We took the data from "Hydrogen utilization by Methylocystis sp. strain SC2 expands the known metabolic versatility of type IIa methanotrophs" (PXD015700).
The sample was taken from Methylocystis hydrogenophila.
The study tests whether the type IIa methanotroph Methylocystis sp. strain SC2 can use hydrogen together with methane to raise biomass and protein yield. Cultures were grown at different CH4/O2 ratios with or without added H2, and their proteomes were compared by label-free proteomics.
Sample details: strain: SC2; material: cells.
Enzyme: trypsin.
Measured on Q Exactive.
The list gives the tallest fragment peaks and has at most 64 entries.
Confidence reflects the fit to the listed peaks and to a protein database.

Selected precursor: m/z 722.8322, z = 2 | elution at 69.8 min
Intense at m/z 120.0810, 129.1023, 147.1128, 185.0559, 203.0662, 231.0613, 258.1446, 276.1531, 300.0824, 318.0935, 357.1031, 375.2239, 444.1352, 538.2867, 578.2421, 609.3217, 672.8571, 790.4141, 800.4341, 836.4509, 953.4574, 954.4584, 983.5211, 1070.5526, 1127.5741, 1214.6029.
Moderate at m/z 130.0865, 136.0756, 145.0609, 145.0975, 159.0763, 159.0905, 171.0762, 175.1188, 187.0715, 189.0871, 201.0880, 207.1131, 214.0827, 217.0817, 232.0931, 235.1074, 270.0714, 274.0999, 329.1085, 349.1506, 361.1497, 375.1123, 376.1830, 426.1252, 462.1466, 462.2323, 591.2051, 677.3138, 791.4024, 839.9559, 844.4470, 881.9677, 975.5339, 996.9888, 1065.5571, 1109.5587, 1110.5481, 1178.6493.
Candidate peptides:
1. DDSGSFLNAYVEK (confidence 99%)
Modified residues: none; Chemical formula: C63H93N15O24; Monoisotopic mass: 1443.6518 Da; Share of listed intensity explained: 67%; Residues whose order the peaks leave open: L7-N8
Peak assignments: imm(F) at 120.0810 | y1-H2O at 129.1023 | y1-NH3 at 130.0865 | imm(Y) at 136.0756 | int(SG) at 145.0609 | y1 at 147.1128 | a2 at 203.0662 | int(SF-CO) at 207.1131 | int(SGS-H2O) at 214.0827 | b2 at 231.0613 | int(SGS) at 232.0931 | int(SF) at 235.1074 | y2-H2O at 258.1446 | y2 at 276.1531 | b3-H2O at 300.0824 | b3 at 318.0935 | int(NAY) at 349.1506 | b4-H2O at 357.1031 | b4 at 375.1123 | y3 at 375.2239 | b5-H2O at 444.1352 | b5 at 462.1466 | int(SFLN) at 462.2323 | y4 at 538.2867 | b6-H2O at 591.2051 | y5 at 609.3217 | y7 at 836.4509 | y8 at 983.5211 | y9 at 1070.5526 | y10-H2O at 1109.5587 | y10-NH3 at 1110.5481 | y10 at 1127.5741 | y11 at 1214.6029